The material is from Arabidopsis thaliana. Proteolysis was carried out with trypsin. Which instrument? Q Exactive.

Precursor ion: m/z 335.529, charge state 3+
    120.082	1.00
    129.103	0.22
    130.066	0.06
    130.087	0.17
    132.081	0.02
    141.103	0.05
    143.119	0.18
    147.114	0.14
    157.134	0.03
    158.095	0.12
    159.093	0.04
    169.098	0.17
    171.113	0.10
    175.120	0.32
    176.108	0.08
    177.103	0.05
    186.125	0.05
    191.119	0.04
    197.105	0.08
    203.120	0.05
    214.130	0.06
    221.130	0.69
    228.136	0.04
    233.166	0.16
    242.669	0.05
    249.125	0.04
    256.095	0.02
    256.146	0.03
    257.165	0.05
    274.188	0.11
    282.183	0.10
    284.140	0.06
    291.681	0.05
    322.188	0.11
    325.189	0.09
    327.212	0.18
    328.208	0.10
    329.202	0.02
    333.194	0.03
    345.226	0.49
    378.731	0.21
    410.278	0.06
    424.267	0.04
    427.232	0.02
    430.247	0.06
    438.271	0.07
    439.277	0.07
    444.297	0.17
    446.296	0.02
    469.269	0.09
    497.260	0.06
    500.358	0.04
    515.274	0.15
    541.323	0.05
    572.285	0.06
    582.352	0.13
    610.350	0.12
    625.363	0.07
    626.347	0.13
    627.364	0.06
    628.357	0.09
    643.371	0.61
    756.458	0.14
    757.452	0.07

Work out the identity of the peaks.
147.114 (y1+ +K), 333.194 (y2+ +W), 430.247 (y3+ +P), 643.371 (y5+ +GR), 322.188 (y5++), 756.458 (y6+ +L), 378.731 (y6++), 249.125 (b2+ +TF), 129.103 (y1-H2O+), 130.087 (y1-NH3+), 626.347 (y5-NH3+), 221.130 (a2+), 143.119 (int. LG-CO), 171.113 (int. LG), 214.130 (int. GR), 256.146 (int. PW-CO), 284.140 (int. PW), 424.267 (int. LGRP), 120.082 (immonium F), 159.093 (immonium W)

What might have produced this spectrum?
TFLGRPWK
Match confidence: 99%
Other contenders: nothing close

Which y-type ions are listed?
y1, y2, y3, y5 and y6.

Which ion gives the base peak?
The peak at m/z 120.082 comes from immonium F, that is, the immonium ion of phenylalanine.

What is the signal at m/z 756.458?
m/z 756.458 is y6+: the last 6 residues (LGRPWK), charge 1+.